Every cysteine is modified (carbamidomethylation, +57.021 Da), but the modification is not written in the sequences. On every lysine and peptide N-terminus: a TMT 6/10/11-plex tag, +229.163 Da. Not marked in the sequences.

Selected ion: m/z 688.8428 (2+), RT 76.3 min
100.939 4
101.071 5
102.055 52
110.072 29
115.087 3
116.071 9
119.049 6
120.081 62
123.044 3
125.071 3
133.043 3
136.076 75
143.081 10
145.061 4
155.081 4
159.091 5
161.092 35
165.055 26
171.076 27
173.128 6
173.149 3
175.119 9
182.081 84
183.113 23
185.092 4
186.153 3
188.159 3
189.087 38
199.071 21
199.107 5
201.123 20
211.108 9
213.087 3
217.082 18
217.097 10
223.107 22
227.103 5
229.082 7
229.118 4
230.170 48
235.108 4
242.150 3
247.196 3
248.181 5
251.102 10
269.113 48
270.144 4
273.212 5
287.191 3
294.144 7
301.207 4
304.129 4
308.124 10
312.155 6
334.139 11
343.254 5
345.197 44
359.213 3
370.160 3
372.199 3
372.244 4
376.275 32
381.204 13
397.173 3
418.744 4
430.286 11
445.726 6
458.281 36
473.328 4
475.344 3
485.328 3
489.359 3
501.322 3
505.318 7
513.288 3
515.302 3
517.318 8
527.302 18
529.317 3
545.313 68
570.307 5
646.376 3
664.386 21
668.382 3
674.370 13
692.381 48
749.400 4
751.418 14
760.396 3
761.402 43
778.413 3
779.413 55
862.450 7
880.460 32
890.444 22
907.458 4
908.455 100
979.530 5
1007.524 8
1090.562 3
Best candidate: DLSFSEVTSY (prob. 0.99)
Intensity explained: 75%
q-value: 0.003
From protein: Collagen alpha-1(XII) chain (COL12A1, Q99715)
Position in protein: 637-646
Taxon: Homo sapiens
Precursor neutral mass: 1375.671 Da
Termini: one end was not made by the enzyme
Peak labels:
102.055,imm. E
120.081,imm. F
136.076,imm. Y
161.092,internal-TS-CO
171.076,internal-TS-H2O
173.128,internal-LS-CO
182.081,y1
183.113,internal-LS-H2O
189.087,internal-TS
199.071,internal-SE-H2O
201.123,internal-LS
211.108,internal-EV-H2O
217.082,internal-SE
217.097,internal-SF-H2O
229.118,internal-EV
230.170,intact tag
235.108,internal-SF
251.102,y2-H2O
269.113,y2
345.197,b1
370.160,y3
430.286,a2
458.281,b2
517.318,a3
527.302,b3-H2O
545.313,b3
664.386,a4
674.370,b4-H2O
692.381,b4
751.418,a5
761.402,b5-H2O
779.413,b5
880.460,a6
890.444,b6-H2O
908.455,b6
979.530,a7
1007.524,b7
1090.562,b8-H2O

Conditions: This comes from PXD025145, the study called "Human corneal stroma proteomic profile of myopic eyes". The sample derives from Homo sapiens. Experimental condition: run type: fraction series; material: corneal stroma tissue (surgical lenticule); clinical group: myopia; tmt channels: low myopia (3 pools) and high myopia (3 pools); fraction: fraction 5. The peptides result from digestion with trypsin. Spectra were recorded on Q Exactive using HCD fragmentation.